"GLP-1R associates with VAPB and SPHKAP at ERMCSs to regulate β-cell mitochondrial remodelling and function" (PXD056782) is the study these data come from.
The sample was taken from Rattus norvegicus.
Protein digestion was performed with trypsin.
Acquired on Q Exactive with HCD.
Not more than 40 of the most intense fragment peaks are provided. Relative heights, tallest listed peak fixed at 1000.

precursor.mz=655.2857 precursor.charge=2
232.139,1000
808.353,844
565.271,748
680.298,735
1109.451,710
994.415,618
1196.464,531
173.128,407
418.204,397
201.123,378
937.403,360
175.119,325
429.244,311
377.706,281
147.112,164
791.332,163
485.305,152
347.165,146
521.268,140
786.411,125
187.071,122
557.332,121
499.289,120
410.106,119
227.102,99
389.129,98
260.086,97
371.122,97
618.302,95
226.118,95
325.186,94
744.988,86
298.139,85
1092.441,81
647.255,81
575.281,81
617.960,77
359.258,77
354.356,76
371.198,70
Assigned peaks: y1 +R (175.119); y2 +G (232.139); y3 +D (347.165); y4 +A (418.204); y5 +F (565.271); y6 +D (680.298); y7 +Q (808.353); y8 +E (937.403); y9 +G (994.415); y10 +D (1109.451); y11 +S (1196.464); b2 +LS (201.123); y7-NH3 (791.332); y10-NH3 (1092.441); b3-H2O (298.139); a2 (173.128); internal GE (187.071); internal SDG (260.086); internal SDGE (389.129)
Matches: {"LSDGEQDFADGR": "99%"}
PTMs: none
Formula: C53H80N16O23
Matched intensity: 75%
Bond coverage: 11 of 11
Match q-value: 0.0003
Protein match: BCLAF1 and THRAP3 family member 3 (Bclaf3, B2GUW9)
Residues: 295-306
Species: Rattus norvegicus
Measured neutral mass: 1308.557 Da
Order taken from the database: none